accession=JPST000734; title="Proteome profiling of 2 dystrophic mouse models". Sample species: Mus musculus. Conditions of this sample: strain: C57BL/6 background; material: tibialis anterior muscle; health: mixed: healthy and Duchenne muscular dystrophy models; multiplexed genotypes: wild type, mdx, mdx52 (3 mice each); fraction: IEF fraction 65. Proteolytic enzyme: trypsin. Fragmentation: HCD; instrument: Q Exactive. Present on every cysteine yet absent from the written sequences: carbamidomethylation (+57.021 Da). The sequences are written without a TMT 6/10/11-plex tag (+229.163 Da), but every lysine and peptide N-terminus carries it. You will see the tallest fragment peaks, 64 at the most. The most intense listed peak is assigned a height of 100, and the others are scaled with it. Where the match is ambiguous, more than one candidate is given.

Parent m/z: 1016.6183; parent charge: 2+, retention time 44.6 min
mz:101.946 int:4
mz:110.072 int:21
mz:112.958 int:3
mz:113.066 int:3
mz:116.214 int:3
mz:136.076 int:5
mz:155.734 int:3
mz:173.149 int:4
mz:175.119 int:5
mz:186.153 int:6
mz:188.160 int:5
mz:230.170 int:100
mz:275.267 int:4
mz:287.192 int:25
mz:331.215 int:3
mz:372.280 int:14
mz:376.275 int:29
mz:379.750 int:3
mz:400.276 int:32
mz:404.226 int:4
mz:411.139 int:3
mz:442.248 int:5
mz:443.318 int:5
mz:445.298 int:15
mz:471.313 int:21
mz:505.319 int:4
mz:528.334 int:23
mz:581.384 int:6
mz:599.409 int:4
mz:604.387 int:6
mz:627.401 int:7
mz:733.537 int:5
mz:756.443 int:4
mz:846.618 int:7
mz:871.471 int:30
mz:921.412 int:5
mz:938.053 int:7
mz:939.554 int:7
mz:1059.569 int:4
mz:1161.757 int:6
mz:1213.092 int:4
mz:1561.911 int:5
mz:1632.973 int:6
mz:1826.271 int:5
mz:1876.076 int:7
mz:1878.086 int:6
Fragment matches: [(376.275, "y_1 +K"), (733.537, "y_2 +K"), (846.618, "y_3 +L"), (1161.757, "y_6 +VSE"), (581.384, "y_6^2+"), (1561.911, "y_10"), (287.192, "b_1 +G"), (400.276, "b_2 +L"), (471.313, "b_3 +A"), (528.334, "b_4 +G"), (627.401, "b_5 +V"), (756.443, "b_6 +E"), (871.471, "b_7 +N(+0.98)"), (372.280, "a_2"), (443.318, "a_3"), (599.409, "a_5"), (230.170, "tag ion")]
Match: GLAGVEN(+0.98)VSELKK
Probability correct: 99%
Alternative assignments: none found
Modifications: deamidation on N7; Theoretical neutral mass: 2031.2184 Da; Precursor error: +1.8 ppm; Bond coverage: 10 of 12; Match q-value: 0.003; Protein match: Glycogen phosphorylase, muscle form (Pygm, Q9WUB3); Residues: 18-30; Species: Mus musculus; Order not fixed by the main ion series: V8-E10